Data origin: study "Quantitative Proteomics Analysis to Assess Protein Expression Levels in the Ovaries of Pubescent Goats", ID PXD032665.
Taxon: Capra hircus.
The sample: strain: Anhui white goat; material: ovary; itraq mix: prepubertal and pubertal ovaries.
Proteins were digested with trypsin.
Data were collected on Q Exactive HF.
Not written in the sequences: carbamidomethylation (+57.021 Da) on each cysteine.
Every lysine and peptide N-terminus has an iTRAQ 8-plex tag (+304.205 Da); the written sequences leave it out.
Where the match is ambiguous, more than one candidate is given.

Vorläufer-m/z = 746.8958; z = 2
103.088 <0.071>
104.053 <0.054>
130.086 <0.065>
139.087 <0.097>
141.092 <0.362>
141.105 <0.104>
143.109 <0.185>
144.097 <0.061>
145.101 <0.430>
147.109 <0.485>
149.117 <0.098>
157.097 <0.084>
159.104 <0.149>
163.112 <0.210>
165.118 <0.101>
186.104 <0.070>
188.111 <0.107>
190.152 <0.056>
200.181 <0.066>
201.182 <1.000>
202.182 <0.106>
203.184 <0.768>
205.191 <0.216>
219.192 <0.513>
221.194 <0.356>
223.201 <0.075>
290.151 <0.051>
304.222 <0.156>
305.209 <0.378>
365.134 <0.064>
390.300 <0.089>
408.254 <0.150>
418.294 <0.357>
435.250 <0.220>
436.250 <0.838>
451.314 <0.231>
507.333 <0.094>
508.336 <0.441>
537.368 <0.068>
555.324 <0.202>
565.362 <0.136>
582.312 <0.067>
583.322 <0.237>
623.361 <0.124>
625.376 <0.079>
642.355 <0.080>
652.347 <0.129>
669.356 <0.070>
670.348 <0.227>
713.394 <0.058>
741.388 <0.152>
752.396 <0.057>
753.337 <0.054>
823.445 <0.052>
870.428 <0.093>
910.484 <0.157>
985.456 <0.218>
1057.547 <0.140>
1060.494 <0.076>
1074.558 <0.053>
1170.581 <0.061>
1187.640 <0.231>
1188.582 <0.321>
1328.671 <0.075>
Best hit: MFSAEN(+0.98)GK (firm)
Modified residues: deamidation on N6 | Chemical formula: C51[13C]14H105N15[15N]2O20S | Monoisotopic mass: 1491.7853 Da | Precursor error: -5.5 ppm | Intensity explained: 33% | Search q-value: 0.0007 | Taxon: Capra hircus
Annotation:
b1+: 436.25
y2+: 508.34
tag ion: 305.21
b2+: 583.32
y1+: 451.31
b3+: 670.35
b6+: 985.46
a2+: 555.32
y6+: 910.48
b4+: 741.39
a1+: 408.25
y7+: 1057.55
b3-H2O+: 652.35
y3+: 623.36
b5+: 870.43
a3+: 642.36
a4+: 713.39
y4+: 752.40
imm(M): 104.05
y5+: 823.45